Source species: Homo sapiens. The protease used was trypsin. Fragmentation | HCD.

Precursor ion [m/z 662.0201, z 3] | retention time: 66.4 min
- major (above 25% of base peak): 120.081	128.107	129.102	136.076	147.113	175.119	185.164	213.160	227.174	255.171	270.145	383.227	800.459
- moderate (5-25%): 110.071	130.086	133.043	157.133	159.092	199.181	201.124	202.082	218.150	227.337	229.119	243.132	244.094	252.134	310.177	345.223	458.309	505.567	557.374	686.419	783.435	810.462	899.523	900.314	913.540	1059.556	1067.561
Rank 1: [Acetyl]-LNIISNLDC[Carbamidomethyl]VNEVIGIR
Certainty: 99%
Other candidates: -
Chemical formula: C85H146N24O28S; Neutral mass: 1983.038 Da; Stretches of unproven order: L1-N2, I4-L7, G15-I16
Ions assigned:
| m/z | ion |
|---|---|
| 175.119 | y1 |
| 345.223 | y3 |
| 458.309 | y4 |
| 557.374 | y5 |
| 686.419 | y6 |
| 800.459 | y7 |
| 899.523 | y8 |
| 1059.556 | y9 |
| 270.145 | b2 |
| 383.227 | b3 |
| 810.462 | b7 |
| 783.435 | y7-NH3 |
| 252.134 | b2-H2O |
| 128.107 | a1 |
| 185.164 | int(VI-CO) |
| 199.181 | int(II-CO) |
| 201.124 | int(IS) |
| 202.082 | int(SN) |
| 213.160 | int(VI) |
| 227.174 | int(II) |
| 229.119 | int(LD) |
| 244.094 | int(NE) |
| 133.043 | immonium C(cam) |